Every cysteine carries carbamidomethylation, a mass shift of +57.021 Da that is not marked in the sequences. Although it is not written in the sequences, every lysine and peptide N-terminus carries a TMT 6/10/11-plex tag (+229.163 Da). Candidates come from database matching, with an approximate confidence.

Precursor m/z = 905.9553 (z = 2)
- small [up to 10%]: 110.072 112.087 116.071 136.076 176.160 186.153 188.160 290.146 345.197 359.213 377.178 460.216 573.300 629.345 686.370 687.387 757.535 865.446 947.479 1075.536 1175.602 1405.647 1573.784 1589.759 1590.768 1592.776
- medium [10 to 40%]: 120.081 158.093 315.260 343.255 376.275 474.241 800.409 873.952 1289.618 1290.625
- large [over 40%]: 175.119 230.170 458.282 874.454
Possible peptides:
1. IDGNGNFQVLM[Oxidation]SDR: near certain
PTMs: oxidation on M11
Theoretical neutral mass: 1809.8882 Da
Mass error: +4.3 ppm
Share of listed intensity explained: 79%
Cleavages seen: 10 of 13
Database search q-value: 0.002
Protein: von Willebrand factor (Vwf, Q8CIZ8)
Protein positions: 140-153
Taxon: Mus musculus
Precursor neutral mass: 1809.896 Da
Residues the ladder does not order: G3-N4, V9-M11
What each peak is:
| m/z | ion |
|---|---|
| 175.119 | y(1) |
| 290.146 | y(2) |
| 377.178 | y(3) |
| 343.255 | b(1) |
| 458.282 | b(2) |
| 629.345 | b(4) |
| 686.370 | b(5) |
| 800.409 | b(6) |
| 947.479 | b(7) |
| 1075.536 | b(8) |
| 158.093 | y(1)-NH3 |
| 460.216 | y(4)-CH4SO |
| 573.300 | y(5)-CH4SO |
| 1289.618 | y(12)-CH4SO |
| 315.260 | a(1) |
| 873.952 | precursor-CH4SO^2 |
| 112.087 | R-NH3 immonium |
| 120.081 | F immonium |
| 230.170 | intact tag |
| 874.454 | precursor-CH4SO^2 isotope |
| 1290.625 | y(12)-CH4SO isotope |

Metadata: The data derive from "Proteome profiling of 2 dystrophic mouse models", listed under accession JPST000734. This sample is of Mus musculus origin. Conditions of this sample: strain: C57BL/6 background; material: tibialis anterior muscle; health: mixed: healthy and Duchenne muscular dystrophy models; time: 16 weeks of age; multiplexed genotypes: wild type, mdx, mdx52 (3 mice each); fraction: IEF fraction 20. Cleavage enzyme: trypsin. Peptides were fragmented with HCD and the spectra were recorded on Q Exactive.